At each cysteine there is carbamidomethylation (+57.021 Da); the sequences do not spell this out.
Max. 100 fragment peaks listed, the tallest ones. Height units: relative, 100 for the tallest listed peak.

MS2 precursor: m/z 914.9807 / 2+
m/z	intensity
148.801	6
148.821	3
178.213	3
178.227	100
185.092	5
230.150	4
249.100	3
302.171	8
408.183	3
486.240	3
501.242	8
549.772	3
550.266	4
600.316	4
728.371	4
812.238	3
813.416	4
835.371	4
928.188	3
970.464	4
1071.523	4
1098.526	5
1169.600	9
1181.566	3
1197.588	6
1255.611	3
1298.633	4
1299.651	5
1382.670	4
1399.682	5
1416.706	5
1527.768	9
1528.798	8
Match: RAASDVQQNQVTTKPSV [99%]
Mods: none
Precursor mass error: +1.6 ppm
Backbone bonds with an ion: 9 of 16
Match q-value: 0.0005
Observed mass: 1827.947 Da
Order taken from the database: R1-D5, Q8-N9, P15-V17
Fragment ions: {"302.171": "y3", "501.242": "b5", "549.772": "b10(2+)", "600.316": "b6", "728.371": "b7", "970.464": "b9", "1098.526": "b10", "1169.600": "a11", "1197.588": "b11", "1298.633": "b12", "1382.670": "b13-NH3", "1399.682": "b13", "1527.768": "b14"}

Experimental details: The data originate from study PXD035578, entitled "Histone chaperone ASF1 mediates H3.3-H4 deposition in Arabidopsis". Biological source: Arabidopsis thaliana. The study asks whether the Arabidopsis histone chaperone ASF1 works with the HIRA (H3.3) or CAF-1 (H3.1) deposition pathway. Immunoprecipitation-mass spectrometry of tagged ASF1A and ASF1B from inflorescences identified interacting proteins, alongside genetic, chromatin and transcriptomic analyses of asf1 mutants. Conditions of this sample: strain: Col-0; method: IP-MS, 140 min gradient, Orbitrap. The protease here was trypsin. Ion dissociation was performed by HCD.